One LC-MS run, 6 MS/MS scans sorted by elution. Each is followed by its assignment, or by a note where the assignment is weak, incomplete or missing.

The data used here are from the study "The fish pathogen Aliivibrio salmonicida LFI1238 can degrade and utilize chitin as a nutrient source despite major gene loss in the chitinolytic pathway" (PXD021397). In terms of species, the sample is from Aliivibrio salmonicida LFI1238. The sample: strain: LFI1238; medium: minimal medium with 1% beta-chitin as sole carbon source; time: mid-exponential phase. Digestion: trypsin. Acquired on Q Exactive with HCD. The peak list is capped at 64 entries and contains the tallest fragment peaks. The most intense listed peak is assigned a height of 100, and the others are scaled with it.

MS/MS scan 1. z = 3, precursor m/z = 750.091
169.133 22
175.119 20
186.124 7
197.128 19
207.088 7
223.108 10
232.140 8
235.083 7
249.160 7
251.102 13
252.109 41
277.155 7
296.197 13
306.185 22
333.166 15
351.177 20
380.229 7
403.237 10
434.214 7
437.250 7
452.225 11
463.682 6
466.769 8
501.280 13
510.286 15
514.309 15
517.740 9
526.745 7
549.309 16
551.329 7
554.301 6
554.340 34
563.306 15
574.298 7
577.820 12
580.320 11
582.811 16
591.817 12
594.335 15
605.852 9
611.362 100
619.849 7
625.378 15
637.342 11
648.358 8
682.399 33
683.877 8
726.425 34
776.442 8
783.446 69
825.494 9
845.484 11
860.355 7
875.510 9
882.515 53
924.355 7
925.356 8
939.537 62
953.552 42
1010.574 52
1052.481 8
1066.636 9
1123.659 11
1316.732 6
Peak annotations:
| m/z | ion |
|---|---|
| 175.119 | y1 +R |
| 514.309 | y4 +PGK[+57.0215] |
| 611.362 | y5 +P |
| 306.185 | y5^2+ |
| 682.399 | y6 +A |
| 783.446 | y7 +T |
| 882.515 | y8 +V |
| 939.537 | y9 +G |
| 1010.574 | y10 +A |
| 1123.659 | y11 +I |
| 252.109 | b2 +HN |
| 351.177 | b3 +V |
| 452.225 | b4 +T |
| 580.320 | b5 +K |
| 776.442 | b7 +PV |
| 875.510 | b8 +V |
| 563.306 | b10^2+ +SY |
| 619.849 | b11^2+ +I |
| 683.877 | b13^2+ +AG |
| 594.335 | y5-NH3 |
| 235.083 | b2-NH3 |
| 333.166 | b3-H2O |
| 434.214 | b4-H2O |
| 554.301 | b10-H2O^2+ |
| 169.133 | internal PV-CO |
| 197.128 | internal PV |
| 223.108 | internal SY-CO |
| 249.160 | internal YI-CO |
| 251.102 | internal SY |
| 277.155 | internal YI |
| 296.197 | internal PVV |
| 437.250 | internal PPGK[+57.0215] |
Top candidate: HNVTKPVVSYIAGVTAPPGK[+57.0215]R
Estimated confidence: 70%

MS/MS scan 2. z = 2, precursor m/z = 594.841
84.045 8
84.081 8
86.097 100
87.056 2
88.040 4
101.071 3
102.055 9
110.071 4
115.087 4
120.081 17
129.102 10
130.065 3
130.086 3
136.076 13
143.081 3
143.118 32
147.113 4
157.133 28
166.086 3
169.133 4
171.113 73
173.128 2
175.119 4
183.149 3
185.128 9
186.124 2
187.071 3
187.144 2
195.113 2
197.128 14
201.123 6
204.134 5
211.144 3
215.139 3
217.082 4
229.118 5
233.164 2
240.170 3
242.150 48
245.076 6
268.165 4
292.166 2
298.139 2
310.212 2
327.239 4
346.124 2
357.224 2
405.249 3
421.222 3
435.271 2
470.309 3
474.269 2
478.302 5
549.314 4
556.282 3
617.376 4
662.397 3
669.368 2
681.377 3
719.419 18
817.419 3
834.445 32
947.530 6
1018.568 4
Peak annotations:
| m/z | ion |
|---|---|
| 166.086 | y1 +F |
| 435.271 | y3 +RL |
| 549.314 | y4 +N |
| 662.397 | y5 +L |
| 719.419 | y6 +G |
| 834.445 | y7 +N[+0.9840] |
| 947.530 | y8 +L |
| 474.269 | y8^2+ |
| 1018.568 | y9 +A |
| 171.113 | b2 +VA |
| 242.150 | b3 +A |
| 817.419 | y7-NH3 |
| 143.118 | a2 |
| 115.087 | internal AA-CO |
| 143.081 | internal AA |
| 157.133 | internal AL-CO |
| 185.128 | internal AL |
| 201.123 | internal LN[+0.9840]-CO |
| 229.118 | internal LN[+0.9840] |
| 86.097 | Imm-L/I |
| 87.056 | Imm-N |
| 120.081 | Imm-F |
Top candidate: VAALN[+0.9840]GLNRLF
Estimated confidence: 99%

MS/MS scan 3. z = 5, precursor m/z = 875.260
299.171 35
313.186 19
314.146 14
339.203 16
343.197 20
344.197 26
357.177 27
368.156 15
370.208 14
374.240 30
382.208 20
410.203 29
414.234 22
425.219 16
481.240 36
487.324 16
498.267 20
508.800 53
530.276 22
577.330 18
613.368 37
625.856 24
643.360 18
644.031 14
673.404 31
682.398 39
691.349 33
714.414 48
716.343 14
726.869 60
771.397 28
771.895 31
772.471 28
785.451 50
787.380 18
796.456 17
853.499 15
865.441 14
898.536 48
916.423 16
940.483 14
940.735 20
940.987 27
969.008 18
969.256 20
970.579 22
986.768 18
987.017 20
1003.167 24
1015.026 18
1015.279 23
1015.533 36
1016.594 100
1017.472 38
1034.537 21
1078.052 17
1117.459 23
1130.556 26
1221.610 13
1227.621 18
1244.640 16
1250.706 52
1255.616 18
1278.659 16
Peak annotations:
| m/z | ion |
|---|---|
| 374.240 | y3 +VQK |
| 487.324 | y4 +I |
| 673.404 | y5 +W |
| 772.471 | y6 +V |
| 1016.594 | y8 +PF |
| 508.800 | y8^2+ |
| 577.330 | y9^2+ +H |
| 1250.706 | y10 +P |
| 625.856 | y10^2+ |
| 682.398 | y11^2+ +I |
| 796.456 | y13^2+ +LD |
| 313.186 | b4 |
| 498.267 | b6 +NA |
| 410.203 | b5-NH3 |
| 481.240 | b6-NH3 |
| 1255.616 | b23-H2O^2+ |
| 299.171 | internal ALN |
| 344.197 | internal PFV |
| 370.208 | internal AALN |
| 530.276 | internal PFVW |
| 643.360 | internal PFVWI |
Top candidate: GAALNAISNHWFQLFKDNNLADSHILDIPHPFVWIVQK as its M+3 isotope
Estimated confidence: 40%
Close rivals: GAALNAISNHWFQLFKDN[+0.9840]NLADSHILDIPHPFVWIVQK as its M+2 isotope, 15%; GAALNAISNHWFQLFKDNN[+0.9840]LADSHILDIPHPFVWIVQK as its M+2 isotope, 15%; GAALNAISN[+0.9840]HWFQLFKDNNLADSHILDIPHPFVWIVQK as its M+2 isotope, 15%
The 1 Da shift has two readings: isotope or deamidation.

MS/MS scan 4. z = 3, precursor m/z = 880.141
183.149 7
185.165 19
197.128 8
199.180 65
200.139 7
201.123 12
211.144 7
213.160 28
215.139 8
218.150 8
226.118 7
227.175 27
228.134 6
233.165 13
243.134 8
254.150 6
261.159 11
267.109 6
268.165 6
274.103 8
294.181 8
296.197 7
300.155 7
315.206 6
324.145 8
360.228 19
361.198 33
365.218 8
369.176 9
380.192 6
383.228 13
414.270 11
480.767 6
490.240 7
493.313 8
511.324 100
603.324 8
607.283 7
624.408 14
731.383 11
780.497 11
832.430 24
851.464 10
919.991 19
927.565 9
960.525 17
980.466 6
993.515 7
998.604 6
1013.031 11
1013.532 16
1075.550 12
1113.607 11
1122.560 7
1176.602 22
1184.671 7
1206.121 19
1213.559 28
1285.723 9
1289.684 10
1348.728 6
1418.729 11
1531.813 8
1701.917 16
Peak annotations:
| m/z | ion |
|---|---|
| 361.198 | y2 +WR |
| 490.240 | y3 +E |
| 603.324 | y4 +L |
| 731.383 | y5 +Q |
| 832.430 | y6 +T |
| 960.525 | y7 +K |
| 480.767 | y7^2+ |
| 1075.550 | y8 +D |
| 1176.602 | y9 +T |
| 1289.684 | y10 +I |
| 1418.729 | y11 +E |
| 1531.813 | y12 +L |
| 1701.917 | y14 +GL |
| 851.464 | y14^2+ |
| 919.991 | y15^2+ +H |
| 1013.031 | y16^2+ +W |
| 1206.121 | y20^2+ |
| 227.175 | b2 +LI |
| 993.515 | b9 |
| 1348.728 | b12 +LLE |
| 199.180 | a2 |
| 197.128 | internal IT-H2O |
| 201.123 | internal SI |
| 215.139 | internal IT |
| 243.134 | internal LE |
| 274.103 | internal ADS |
| 300.155 | internal IAD |
| 324.145 | internal WH |
| 1013.532 | y16^2+ isotope |
Top candidate: LIADSIWHGLLEITDKTQLEWR as its M+1 isotope
Estimated confidence: 99%

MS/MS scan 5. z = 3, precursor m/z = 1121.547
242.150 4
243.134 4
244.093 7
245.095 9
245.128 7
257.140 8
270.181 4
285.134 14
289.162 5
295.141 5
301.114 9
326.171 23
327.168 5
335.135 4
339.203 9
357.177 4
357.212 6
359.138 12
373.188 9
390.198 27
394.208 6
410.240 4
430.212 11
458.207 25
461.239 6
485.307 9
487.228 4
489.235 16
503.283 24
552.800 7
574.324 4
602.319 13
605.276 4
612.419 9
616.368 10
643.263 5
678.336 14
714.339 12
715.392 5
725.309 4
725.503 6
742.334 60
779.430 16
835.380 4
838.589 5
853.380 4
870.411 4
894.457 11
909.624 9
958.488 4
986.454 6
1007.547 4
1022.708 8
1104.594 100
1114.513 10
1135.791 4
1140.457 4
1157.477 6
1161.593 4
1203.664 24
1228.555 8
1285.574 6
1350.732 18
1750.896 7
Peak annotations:
| m/z | ion |
|---|---|
| 390.198 | y4 |
| 503.283 | y5 +I |
| 616.368 | y6 +I |
| 779.430 | y7 +Y |
| 894.457 | y8 +D |
| 1007.547 | y9 +L |
| 1104.594 | y10 +P |
| 552.800 | y10^2+ |
| 1203.664 | y11 +V |
| 1350.732 | y12 +F |
| 1750.896 | y16 |
| 285.134 | b2 +HF |
| 643.263 | b5 +PM[+15.9949]N |
| 742.334 | b6 +V |
| 986.454 | b8 +PF |
| 1114.513 | b9 +Q |
| 1228.555 | b10 +N |
| 1285.574 | b11 +G |
| 678.336 | b6-CH4SO |
| 725.309 | b6-NH3 |
| 257.140 | a2 |
| 714.339 | a6 |
| 244.093 | internal GGE |
| 245.095 | internal PM[+15.9949] |
| 245.128 | internal FP |
| 301.114 | internal QGD |
| 326.171 | internal PLD |
| 327.168 | internal PTQ |
| 357.177 | internal IGGE |
| 359.138 | internal PM[+15.9949]N |
| 373.188 | internal PFQ |
| 458.207 | internal PM[+15.9949]NV |
| 487.228 | internal PFQN |
| 489.235 | internal PLDY |
| 602.319 | internal PLDYI |
Top candidate: HFPM[+15.9949]NVPFQNGPTQGDDLFVPLDYIIGGEK as its M+1 isotope
Estimated confidence: 98%

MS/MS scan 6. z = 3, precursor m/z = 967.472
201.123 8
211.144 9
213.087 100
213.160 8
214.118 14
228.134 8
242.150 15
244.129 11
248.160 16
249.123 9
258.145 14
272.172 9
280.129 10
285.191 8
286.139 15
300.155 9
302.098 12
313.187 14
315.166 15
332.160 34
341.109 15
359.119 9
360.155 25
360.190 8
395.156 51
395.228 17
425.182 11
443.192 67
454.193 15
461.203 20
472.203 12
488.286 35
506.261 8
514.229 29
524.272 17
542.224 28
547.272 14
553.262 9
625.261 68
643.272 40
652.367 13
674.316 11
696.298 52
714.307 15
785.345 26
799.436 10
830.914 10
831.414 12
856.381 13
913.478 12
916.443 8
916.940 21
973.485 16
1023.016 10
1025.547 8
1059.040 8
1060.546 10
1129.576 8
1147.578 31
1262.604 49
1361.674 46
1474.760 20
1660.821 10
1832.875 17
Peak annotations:
| m/z | ion |
|---|---|
| 488.286 | y4 |
| 1025.547 | y9 |
Top candidate: C[+57.0215]LDEGIIASPAEADM[+15.9949]ALVYGLGFPPFK as its M+3 isotope
Estimated confidence: 50%